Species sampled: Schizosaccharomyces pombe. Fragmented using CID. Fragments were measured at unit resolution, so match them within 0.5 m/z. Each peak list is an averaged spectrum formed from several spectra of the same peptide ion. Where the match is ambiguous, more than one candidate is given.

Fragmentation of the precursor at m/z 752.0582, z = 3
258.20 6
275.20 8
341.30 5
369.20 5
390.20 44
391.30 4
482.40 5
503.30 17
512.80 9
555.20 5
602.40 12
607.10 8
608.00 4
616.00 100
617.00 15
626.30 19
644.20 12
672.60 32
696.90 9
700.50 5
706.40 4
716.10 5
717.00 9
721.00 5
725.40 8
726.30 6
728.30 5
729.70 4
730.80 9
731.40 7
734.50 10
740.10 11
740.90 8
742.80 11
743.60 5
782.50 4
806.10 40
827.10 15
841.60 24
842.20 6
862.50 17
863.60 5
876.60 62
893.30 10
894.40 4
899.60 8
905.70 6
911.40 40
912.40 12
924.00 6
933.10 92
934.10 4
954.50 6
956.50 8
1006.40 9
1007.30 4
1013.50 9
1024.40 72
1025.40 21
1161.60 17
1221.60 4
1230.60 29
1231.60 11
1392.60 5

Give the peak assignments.
275.20: y2+
390.20: y3+
503.30: y4+
602.40: y5+
862.50: y7+
1230.60: y11+
616.00: y11++
672.60: y12++
806.10: y15++
841.60: y16++
905.70: y17++
644.20: b6+
911.40: b9+
1024.40: b10+
512.80: b10++
1392.60: b14+
696.90: b14++
827.10: b16++
876.60: b17++
933.10: b18++
258.20: y2-NH3+
731.40: y6-H2O+
555.20: b5-H2O+
626.30: b6-H2O+
893.30: b9-H2O+
1006.40: b10-H2O+
924.00: b18-H2O++
391.30: y3+ iso1
863.60: y7+ iso1
912.40: b9+ iso1
1007.30: b10-H2O+ iso1
1025.40: b10+ iso1
1231.60: y11+ iso1

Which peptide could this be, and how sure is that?
EEGEQAPGIIPGDVIFVIDQK (prob. 99%)

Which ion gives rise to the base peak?
m/z 616.00 is assigned as y11++, that is, the last 11 residues (PGDVIFVIDQK), charge 2+.